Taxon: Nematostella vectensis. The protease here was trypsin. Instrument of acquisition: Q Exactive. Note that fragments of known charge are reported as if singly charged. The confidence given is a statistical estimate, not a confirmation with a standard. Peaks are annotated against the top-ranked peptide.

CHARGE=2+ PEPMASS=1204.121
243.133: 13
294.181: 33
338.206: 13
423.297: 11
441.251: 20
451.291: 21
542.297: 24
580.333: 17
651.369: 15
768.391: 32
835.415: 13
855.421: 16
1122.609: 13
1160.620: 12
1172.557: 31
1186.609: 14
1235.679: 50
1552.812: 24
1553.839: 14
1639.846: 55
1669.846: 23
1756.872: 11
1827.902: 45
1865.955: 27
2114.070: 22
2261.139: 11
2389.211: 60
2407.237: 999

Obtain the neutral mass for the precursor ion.
Subtract 1.00728 from the m/z and multiply the result by 2: 2406.227 Da.

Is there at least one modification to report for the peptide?
Yes, it carries cyclisation to pyroglutamate on the N-terminus.

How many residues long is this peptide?
21 residues long.

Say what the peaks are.
y2 at 294.181, b3 at 338.206, a4 at 423.297, y3 at 441.251, b4 at 451.291, y4 at 542.297, b5 at 580.333, b6 at 651.369, y6 at 768.391, y14++ at 835.415, y7 at 855.421, b10 at 1122.609, y10 at 1172.557, b11 at 1235.679, b14 at 1552.812, b15 at 1639.846, y14 at 1669.846, y15 at 1756.872, y16 at 1827.902, b17 at 1865.955, b19 at 2114.070, b20 at 2261.139, precursor at 2407.237

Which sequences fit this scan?
(-17.03)-QLIIEASPMRLPGYSPETFFK (secure, 99%)

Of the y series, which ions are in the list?
y2, y3, y4, y6, y7, y10, y14, y15 and y16.

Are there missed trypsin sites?
1 altogether: after R10.

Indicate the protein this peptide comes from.
Vitellogenin (NEMVEDRAFT_v1g205229, A7S177), residues 1163 to 1183.